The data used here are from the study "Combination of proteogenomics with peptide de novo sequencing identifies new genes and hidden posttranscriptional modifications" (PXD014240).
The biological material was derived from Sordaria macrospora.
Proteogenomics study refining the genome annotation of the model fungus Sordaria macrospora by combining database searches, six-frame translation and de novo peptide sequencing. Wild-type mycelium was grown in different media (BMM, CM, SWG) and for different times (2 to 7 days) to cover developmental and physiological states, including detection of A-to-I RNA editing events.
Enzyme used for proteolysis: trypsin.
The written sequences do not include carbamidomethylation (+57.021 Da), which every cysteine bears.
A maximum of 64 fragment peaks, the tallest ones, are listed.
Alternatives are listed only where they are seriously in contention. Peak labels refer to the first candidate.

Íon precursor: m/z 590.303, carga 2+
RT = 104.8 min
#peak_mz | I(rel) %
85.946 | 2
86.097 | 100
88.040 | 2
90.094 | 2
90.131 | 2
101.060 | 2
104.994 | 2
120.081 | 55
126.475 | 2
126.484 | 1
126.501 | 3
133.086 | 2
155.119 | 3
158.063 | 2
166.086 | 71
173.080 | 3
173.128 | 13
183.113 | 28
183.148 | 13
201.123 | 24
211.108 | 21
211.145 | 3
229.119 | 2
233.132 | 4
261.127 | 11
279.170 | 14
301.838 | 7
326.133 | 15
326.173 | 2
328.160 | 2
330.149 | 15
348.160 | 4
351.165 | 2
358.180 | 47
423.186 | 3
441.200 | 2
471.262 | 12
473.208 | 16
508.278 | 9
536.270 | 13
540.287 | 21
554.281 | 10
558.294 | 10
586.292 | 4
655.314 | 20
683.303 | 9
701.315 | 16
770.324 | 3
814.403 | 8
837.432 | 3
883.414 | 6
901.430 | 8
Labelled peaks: y1 +F 166.086 | y2 +I 279.170 | b2 +EV 229.119 | b4 +DP 441.200 | b5 +I 554.281 | b6 +M(+15.99) 701.315 | b7 +L 814.403 | b8 +S 901.430 | b2-H2O 211.108 | b3-H2O 326.133 | b4-H2O 423.186 | b5-H2O 536.270 | b6-H2O 683.303 | b8-CH4SO 837.432 | b8-H2O 883.414 | a2 201.123 | int(PI-CO) 183.148 | int(PI) 211.145 | int(IM(+15.99)-CO) 233.132 | int(IM(+15.99)) 261.127 | int(DPI) 326.173 | int(M(+15.99)LS-H2O) 330.149 | int(M(+15.99)LS) 348.160 | int(PIM(+15.99)) 358.180 | int(PIM(+15.99)L) 471.262 | int(DPIM(+15.99)) 473.208 | int(PIM(+15.99)LS) 558.294 | immonium L/I 86.097 | immonium D 88.040 | immonium F 120.081
Interpretation: EVDPIM(+15.99)LSIF
Confidence in the match: 0.99
Also possible: none close
PTMs: oxidation on M6 | Monoisotopic mass: 1178.5893 Da | Intensity explained: 80% | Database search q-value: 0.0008 | From protein: 5-oxoprolinase (SMACR_03136, A0A8S8ZXX1) | Protein positions: 774-783 | Protein's organism: Sordaria macrospora | Peptide ends: one end was not made by the enzyme